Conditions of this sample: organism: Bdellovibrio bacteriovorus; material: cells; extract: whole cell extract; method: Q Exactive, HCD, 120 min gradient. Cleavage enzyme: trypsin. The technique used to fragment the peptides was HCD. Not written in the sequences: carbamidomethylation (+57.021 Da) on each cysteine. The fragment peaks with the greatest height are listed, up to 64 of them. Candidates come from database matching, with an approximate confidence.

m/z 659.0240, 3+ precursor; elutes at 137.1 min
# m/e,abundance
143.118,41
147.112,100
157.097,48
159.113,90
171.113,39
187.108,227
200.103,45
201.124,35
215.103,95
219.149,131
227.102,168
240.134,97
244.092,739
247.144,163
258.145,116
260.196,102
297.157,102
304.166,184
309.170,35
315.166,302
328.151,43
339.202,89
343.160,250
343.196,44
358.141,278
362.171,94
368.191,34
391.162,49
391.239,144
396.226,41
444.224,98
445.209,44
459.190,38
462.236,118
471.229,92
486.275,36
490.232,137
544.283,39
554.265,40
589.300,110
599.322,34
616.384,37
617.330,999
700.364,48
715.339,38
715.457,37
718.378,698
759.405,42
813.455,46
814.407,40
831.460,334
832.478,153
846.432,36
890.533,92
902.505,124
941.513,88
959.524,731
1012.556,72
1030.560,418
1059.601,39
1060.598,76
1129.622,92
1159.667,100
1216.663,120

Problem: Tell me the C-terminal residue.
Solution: Lysine (K)

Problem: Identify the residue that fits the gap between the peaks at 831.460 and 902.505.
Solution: The gap amounts to 71.045; the matching residue is alanine (A) at residue mass 71.037.

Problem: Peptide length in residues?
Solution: Residue count: 20.

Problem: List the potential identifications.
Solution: GADVFVGLSVAGALTPEMLK
ID confidence: 99%
Not ruled out: none close

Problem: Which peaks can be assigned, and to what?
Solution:
m/z 143.118: int(GL-CO)
m/z 147.112: y1+
m/z 157.097: int(VG)
m/z 159.113: int(SV-CO)
m/z 171.113: int(GL)
m/z 187.108: int(SV)
m/z 200.103: int(AGA)
m/z 201.124: int(LS)
m/z 215.103: int(DV)
m/z 219.149: int(VF-CO)
m/z 227.102: int(PE)
m/z 240.134: int(GLS-H2O)
m/z 244.092: b3+
m/z 247.144: int(VF)
m/z 258.145: int(GLS)
m/z 260.196: y2+
m/z 304.166: int(FVG)
m/z 309.170: y5++
m/z 315.166: a4+
m/z 328.151: int(TPE)
m/z 343.160: b4+
m/z 343.196: int(GALT)
m/z 358.141: int(PEM)
m/z 362.171: int(DVF)
m/z 391.239: y3+
m/z 459.190: int(TPEM)
m/z 462.236: a5+
m/z 471.229: int(PEML)
m/z 490.232: b5+
m/z 589.300: b6+
m/z 599.322: y5-H2O+
m/z 617.330: y5+
m/z 700.364: y6-H2O+
m/z 718.378: y6+
m/z 759.405: b8+
m/z 813.455: y7-H2O+
m/z 831.460: y7+
m/z 846.432: b9+
m/z 902.505: y8+
m/z 941.513: y9-H2O+
m/z 959.524: y9+
m/z 1012.556: y10-H2O+
m/z 1030.560: y10+
m/z 1129.622: y11+
m/z 1216.663: y12+